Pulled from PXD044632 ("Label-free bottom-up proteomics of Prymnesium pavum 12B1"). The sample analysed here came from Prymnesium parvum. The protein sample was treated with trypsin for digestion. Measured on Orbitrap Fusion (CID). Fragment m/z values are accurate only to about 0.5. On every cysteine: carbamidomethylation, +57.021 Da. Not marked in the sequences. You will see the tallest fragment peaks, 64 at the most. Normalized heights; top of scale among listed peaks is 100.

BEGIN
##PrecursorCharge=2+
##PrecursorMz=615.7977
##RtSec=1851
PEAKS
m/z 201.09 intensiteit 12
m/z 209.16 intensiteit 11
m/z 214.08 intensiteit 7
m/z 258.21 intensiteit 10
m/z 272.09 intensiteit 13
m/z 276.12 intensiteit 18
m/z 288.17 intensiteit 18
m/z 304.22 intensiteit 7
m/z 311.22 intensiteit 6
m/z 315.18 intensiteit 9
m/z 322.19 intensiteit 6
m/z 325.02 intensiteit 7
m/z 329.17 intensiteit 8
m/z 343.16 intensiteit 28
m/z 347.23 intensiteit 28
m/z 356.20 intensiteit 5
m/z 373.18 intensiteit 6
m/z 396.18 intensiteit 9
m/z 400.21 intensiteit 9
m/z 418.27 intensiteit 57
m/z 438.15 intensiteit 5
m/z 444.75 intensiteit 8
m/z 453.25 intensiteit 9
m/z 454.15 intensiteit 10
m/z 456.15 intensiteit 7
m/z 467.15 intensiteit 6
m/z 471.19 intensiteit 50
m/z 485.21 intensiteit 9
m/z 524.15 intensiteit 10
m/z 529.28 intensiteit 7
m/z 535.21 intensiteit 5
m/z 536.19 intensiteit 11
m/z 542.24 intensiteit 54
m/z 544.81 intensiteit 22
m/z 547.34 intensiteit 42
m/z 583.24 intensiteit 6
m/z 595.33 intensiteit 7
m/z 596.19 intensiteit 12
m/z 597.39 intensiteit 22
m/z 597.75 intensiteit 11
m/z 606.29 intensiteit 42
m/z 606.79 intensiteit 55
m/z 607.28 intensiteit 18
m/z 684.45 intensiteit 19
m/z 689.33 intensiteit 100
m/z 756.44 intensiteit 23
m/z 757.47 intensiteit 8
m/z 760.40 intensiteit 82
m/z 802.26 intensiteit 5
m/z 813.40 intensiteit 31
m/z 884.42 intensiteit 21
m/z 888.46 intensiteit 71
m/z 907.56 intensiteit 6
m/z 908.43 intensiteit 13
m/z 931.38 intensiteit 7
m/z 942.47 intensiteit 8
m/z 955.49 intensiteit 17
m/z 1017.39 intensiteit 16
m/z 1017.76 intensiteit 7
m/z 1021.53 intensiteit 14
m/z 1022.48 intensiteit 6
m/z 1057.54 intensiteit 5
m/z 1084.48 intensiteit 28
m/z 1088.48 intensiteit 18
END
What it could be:
- AAAEQAAAEAAEK (almost certain)
Precursor mass error: -6.5 ppm | Bonds covered: 10 of 12 | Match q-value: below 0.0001 | Source protein: Rab-GAP TBC domain-containing protein (AB1Y20_022268, A0AB34JGK5) | Organism: Prymnesium parvum | Measured neutral mass: 1229.581 Da | Order not shown by the fragments: none
Annotation: 689.33 y(7)+, 760.40 y(8)+, 888.46 y(9)+, 418.27 y(4)+, 606.79 precursor-H2O++, 542.24 b(6)+, 471.19 b(5)+, 547.34 y(5)+, 813.40 b(9)+, 343.16 b(4)+, 1084.48 b(12)+, 347.23 y(3)+, 544.81 y(11)++, 884.42 b(10)+, 684.45 b(8)+, 1088.48 y(11)+, 276.12 y(2)+, 955.49 b(11)+, 1017.39 y(10)+, 596.19 b(7)-NH3+, 258.21 y(2)-H2O+, 454.15 b(5)-NH3+, 315.18 a(4)+, 400.21 y(4)-H2O+, 453.25 b(5)-H2O+, 444.75 y(9)++, 329.17 y(3)-H2O+, 214.08 b(3)+, 595.33 b(7)-H2O+, 325.02 b(4)-H2O+, 529.28 y(5)-H2O+